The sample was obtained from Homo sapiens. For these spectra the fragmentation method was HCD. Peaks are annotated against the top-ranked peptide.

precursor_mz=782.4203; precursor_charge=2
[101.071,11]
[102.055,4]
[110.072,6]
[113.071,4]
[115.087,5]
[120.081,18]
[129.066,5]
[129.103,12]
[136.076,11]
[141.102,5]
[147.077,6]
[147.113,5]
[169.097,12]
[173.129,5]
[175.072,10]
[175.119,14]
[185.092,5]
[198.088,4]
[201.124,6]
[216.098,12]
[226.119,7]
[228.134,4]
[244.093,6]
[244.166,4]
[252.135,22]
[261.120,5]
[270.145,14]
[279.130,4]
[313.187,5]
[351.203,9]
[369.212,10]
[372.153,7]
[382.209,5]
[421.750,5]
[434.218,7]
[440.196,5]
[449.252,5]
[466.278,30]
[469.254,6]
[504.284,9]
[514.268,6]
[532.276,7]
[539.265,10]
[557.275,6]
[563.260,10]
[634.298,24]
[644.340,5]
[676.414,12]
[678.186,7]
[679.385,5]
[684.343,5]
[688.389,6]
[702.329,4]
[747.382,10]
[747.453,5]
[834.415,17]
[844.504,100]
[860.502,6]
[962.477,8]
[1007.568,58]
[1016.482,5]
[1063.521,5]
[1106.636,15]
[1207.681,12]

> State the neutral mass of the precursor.
The neutral mass is 1562.826 Da, from (m/z − 1.00728) × 2.

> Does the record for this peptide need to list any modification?
None to report.

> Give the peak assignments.
175.119 -> y1+ +R; 466.278 -> y4+ +PPP; 676.414 -> y6+ +PI; 747.453 -> y7+ +A; 844.504 -> y8+ +P; 1007.568 -> y9+ +Y; 504.284 -> y9++; 1106.636 -> y10+ +V; 1207.681 -> y11+ +T; 688.389 -> y13++ +PA; 557.275 -> b6+; 449.252 -> y4-NH3+; 679.385 -> y13-H2O++; 440.196 -> b5-H2O+; 539.265 -> b6-H2O+; 702.329 -> b7-H2O+; 141.102 -> internal-PA-CO; 169.097 -> internal-PA; 173.129 -> internal-TV-CO; 201.124 -> internal-TV; 252.135 -> internal-PAT-H2O; 270.145 -> internal-PAT; 369.212 -> internal-PATV; 532.276 -> internal-PATVY; 136.076 -> imm(Y)

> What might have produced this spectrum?
GMPATVYPAPIPPPR
P(correct): 0.99
Could also be: none

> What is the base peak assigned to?
m/z 844.504 = y8+; the last 8 residues (PAPIPPPR), charge 1+.

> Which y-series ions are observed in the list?
y1, y4, y6, y7, y8, y9, y10, y11 and y13.

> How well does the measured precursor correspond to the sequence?
The m/z should be 782.4212 in theory, so the error is -1.2 ppm.